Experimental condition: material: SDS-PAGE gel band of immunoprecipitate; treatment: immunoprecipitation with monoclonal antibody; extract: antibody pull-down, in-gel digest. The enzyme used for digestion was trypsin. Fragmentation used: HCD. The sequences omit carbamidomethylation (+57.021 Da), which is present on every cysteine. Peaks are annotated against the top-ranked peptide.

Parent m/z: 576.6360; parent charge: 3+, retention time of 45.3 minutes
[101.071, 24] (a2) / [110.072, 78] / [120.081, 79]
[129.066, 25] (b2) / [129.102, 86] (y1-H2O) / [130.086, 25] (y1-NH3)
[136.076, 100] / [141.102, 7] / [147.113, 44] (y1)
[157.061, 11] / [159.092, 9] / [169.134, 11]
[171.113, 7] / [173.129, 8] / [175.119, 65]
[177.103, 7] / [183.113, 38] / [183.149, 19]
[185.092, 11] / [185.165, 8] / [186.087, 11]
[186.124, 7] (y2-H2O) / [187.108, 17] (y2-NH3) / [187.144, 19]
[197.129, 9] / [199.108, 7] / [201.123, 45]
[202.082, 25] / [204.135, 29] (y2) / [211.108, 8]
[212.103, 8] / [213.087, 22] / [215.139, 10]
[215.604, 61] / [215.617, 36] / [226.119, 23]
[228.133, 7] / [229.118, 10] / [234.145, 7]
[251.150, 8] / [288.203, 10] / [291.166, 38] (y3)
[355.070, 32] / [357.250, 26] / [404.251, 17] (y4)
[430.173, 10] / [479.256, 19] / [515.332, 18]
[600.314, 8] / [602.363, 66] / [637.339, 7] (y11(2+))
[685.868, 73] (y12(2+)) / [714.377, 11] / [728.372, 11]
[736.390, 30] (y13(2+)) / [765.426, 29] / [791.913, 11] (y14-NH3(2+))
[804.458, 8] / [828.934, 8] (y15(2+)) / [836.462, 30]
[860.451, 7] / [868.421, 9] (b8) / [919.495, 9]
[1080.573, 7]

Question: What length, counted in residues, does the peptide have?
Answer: 16 residues long.

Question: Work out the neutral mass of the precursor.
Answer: Result 1726.886 Da; calc: (m/z − 1.00728) × 3.

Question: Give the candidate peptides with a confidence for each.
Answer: AGQTPQERVEEVLSGK (very high, 99%)

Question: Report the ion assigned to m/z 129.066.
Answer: The signal at m/z 129.066 corresponds to b2, namely the first 2 residues (AG), charge 1+.

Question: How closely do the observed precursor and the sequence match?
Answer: Error +0.7 ppm vs. calculated m/z 576.6356.